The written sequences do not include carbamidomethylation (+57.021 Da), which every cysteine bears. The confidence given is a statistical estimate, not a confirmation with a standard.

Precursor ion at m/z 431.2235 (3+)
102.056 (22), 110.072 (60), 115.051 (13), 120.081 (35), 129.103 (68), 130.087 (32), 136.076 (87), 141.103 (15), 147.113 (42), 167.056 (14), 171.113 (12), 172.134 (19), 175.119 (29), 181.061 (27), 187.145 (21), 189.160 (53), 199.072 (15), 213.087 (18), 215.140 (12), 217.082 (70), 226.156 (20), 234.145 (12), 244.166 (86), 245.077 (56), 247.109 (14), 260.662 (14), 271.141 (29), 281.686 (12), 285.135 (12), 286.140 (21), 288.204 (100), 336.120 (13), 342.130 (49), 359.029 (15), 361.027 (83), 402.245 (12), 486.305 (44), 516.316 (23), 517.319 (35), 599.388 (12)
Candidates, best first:
1. DELGDYLK[GG]PK 0.99
Theoretical neutral mass: 1290.6456 Da
Explained intensity: 43%
Species: Homo sapiens
Measured neutral mass: 1290.649 Da
Ion assignments: 147.113 y1 | 244.166 y2 | 486.305 y3 | 599.388 y4 | 245.077 b2 | 129.103 y1-H2O | 130.087 y1-NH3 | 226.156 y2-H2O | 217.082 a2 | 286.140 int. LGD | 336.120 int. GDY | 102.056 imm. E | 136.076 imm. Y

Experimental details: Origin (species): Homo sapiens. Experimental condition: strain: U2OS; material: cells; treatment: MG132 (proteasome inhibitor); dose: 10 µM; time: 4 h; medium: DMEM with 10% fetal bovine serum; extract: diGly (K-ε-GG) antibody enrichment; fraction: pool P1. Proteins were subjected to digestion with trypsin. Tandem mass spectra were obtained on Q Exactive by means of HCD fragmentation.